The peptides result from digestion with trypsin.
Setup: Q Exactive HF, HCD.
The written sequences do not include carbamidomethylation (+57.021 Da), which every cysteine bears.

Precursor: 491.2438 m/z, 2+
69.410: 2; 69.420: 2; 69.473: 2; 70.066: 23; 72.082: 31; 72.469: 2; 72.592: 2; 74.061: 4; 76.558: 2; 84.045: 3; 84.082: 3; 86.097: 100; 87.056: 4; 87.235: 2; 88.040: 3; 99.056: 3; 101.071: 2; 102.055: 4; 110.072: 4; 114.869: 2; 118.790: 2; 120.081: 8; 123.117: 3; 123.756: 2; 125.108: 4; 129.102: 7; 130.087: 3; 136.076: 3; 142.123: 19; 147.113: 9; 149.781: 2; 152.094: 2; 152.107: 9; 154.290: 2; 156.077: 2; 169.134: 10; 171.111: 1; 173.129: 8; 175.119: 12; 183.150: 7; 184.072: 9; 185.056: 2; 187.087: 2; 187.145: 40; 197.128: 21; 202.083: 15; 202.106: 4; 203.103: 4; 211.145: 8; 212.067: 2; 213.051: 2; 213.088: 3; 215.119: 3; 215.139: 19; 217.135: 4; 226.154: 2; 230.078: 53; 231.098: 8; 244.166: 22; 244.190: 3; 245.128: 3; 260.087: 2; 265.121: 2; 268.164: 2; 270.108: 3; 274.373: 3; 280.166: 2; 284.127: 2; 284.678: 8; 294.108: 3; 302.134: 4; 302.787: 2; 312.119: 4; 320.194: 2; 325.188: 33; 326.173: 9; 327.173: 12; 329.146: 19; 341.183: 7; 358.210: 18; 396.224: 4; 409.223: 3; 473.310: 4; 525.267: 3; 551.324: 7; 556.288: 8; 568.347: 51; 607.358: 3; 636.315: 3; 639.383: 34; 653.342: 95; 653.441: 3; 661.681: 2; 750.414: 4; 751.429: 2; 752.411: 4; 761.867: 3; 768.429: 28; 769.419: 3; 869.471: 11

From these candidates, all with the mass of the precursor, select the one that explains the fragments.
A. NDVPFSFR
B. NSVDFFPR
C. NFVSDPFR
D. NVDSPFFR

A = NDVPFSFR.

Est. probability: 99%
Interpreted peaks: 70.066 = immonium P | 72.082 = immonium V | 87.056 = a1 | 88.040 = immonium D | 120.081 = immonium F | 175.119 = y1 | 202.083 = a2 | 212.067 = b2-18 | 213.051 = b2-17 | 230.078 = b2 | 312.119 = b3-17 | 327.173 = y5(2+) | 329.146 = b3 | 409.223 = y3 | 556.288 = y4 | 636.315 = y5-17 | 653.342 = y5 | 752.411 = y6